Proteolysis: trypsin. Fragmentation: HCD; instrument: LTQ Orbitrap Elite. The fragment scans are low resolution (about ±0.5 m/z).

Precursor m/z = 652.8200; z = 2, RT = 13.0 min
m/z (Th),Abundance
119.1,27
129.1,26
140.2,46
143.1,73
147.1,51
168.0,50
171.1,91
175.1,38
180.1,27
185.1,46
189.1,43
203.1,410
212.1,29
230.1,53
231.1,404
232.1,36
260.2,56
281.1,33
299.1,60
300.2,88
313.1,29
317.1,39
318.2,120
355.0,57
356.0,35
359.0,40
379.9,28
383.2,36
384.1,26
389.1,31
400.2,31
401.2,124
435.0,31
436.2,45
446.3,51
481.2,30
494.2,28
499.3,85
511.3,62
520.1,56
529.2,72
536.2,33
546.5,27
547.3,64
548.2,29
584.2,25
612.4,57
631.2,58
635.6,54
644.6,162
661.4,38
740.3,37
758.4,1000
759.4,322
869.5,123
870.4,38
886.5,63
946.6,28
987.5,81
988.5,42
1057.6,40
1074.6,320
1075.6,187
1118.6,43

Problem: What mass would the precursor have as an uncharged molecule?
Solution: Subtract 1.00728 from the m/z and multiply the result by 2: 1303.625 Da.

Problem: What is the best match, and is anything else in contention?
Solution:
* TESTQPNTGELK, probability 99%

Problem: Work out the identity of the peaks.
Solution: y1-H2O (129.1) | y1 (147.1) | a2 (203.1) | b2 (231.1) | y2 (260.2) | b3-H2O (300.2) | b3 (318.2) | b4-H2O (401.2) | y4 (446.3) | b5-H2O (529.2) | y6 (661.4) | y7 (758.4) | y7 13C (759.4) | y8-NH3 (869.5) | y8-NH3 13C (870.4) | y8 (886.5) | y9 (987.5) | y9 13C (988.5) | y10-NH3 (1057.6) | y10 (1074.6) | y10 13C (1075.6)